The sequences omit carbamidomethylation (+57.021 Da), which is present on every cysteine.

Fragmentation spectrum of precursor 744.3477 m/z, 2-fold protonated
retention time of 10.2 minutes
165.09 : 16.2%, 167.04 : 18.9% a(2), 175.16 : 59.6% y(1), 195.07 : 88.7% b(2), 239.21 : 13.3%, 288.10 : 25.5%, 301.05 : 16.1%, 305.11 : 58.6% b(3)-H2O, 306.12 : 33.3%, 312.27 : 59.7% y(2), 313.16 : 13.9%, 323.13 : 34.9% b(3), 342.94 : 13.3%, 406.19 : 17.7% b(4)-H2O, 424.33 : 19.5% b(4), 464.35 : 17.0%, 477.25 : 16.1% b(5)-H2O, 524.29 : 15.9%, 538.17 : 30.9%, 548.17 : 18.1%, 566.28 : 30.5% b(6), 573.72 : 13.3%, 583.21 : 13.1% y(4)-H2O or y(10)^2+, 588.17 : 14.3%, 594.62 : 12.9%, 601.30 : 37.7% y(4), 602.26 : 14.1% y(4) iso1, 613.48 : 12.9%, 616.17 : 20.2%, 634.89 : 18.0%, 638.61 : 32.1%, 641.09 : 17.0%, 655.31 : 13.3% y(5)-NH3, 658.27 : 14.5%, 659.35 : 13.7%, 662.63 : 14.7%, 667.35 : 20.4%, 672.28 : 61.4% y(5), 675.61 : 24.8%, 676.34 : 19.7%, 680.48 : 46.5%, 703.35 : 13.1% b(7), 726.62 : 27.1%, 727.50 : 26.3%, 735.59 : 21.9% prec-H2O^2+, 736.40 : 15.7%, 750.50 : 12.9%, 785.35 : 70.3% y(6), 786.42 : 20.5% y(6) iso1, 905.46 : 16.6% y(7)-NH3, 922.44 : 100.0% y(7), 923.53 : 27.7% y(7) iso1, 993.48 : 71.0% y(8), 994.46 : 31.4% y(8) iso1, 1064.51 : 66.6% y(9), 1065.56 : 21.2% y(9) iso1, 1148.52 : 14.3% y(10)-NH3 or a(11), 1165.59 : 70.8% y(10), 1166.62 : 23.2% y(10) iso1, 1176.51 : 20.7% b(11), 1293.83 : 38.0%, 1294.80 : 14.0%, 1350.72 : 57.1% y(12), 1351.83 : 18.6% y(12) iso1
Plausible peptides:
  HGQTAAHLACEHR | 99%
Mods: only the fixed ones
Calculated monoisotopic mass: 1486.6848 Da
Precursor error: -2.6 ppm
Explained intensity: 65%
Cleavages seen: 11 of 12
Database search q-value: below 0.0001
Source protein: B-cell lymphoma 3 protein (BCL3, P20749)
Measured neutral mass: 1486.681 Da
Order taken from the database: C10-E11

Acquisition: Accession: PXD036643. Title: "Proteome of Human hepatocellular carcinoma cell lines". The analysed material came from Homo sapiens. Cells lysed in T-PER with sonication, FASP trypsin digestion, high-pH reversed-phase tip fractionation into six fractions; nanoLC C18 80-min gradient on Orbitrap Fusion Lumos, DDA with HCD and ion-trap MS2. The sample: run type: fraction series; strain: HCCLM3; material: cultured cells; health: hepatocellular carcinoma; medium: DMEM with 10% fetal bovine serum; extract: whole-cell lysate tryptic peptides, high-pH reversed-phase fractionated; fraction: 2. Cleavage enzyme: trypsin. Ions fragmented via HCD. The fragment scans are low resolution (about ±0.5 m/z).